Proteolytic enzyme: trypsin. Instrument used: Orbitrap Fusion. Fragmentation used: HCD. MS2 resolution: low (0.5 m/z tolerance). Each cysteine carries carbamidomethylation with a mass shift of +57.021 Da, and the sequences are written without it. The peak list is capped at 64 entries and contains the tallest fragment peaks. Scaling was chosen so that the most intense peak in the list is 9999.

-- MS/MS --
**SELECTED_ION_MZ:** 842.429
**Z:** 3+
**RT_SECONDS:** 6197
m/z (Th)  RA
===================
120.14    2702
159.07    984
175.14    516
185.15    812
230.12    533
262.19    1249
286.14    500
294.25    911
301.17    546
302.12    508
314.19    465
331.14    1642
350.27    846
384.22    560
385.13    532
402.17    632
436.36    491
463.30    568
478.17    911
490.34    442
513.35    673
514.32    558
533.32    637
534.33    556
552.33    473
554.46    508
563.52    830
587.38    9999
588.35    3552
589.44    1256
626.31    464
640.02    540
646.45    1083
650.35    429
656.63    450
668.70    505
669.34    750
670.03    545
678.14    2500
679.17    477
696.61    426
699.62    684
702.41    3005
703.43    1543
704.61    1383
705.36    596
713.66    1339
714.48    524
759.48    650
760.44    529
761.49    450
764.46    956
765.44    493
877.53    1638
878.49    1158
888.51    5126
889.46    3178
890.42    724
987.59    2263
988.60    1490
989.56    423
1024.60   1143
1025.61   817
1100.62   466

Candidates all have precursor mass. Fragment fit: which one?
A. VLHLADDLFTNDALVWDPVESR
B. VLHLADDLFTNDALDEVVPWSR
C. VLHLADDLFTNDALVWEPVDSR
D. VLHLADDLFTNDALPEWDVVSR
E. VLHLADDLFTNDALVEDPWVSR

The answer is A.

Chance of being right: 0.99
Peak labels: 120.14: F immonium | 159.07: W immonium | 175.14: y1 | 185.15: a2 | 262.19: y2 | 294.25: y5++ | 350.27: b3 | 463.30: b4 | 490.34: y4 | 563.52: b10++ | 587.38: y5 | 588.35: y5 iso1 | 678.14: b12++ | 702.41: y6 | 703.43: y6 iso1 | 713.66: b13++ | 764.46: b7 | 765.44: b7 iso1 | 877.53: b8 | 878.49: b8 iso1 | 888.51: y7 | 889.46: y7 iso1 | 987.59: y8 | 988.60: y8 iso1 | 1024.60: b9 | 1025.61: b9 iso1 | 1100.62: y9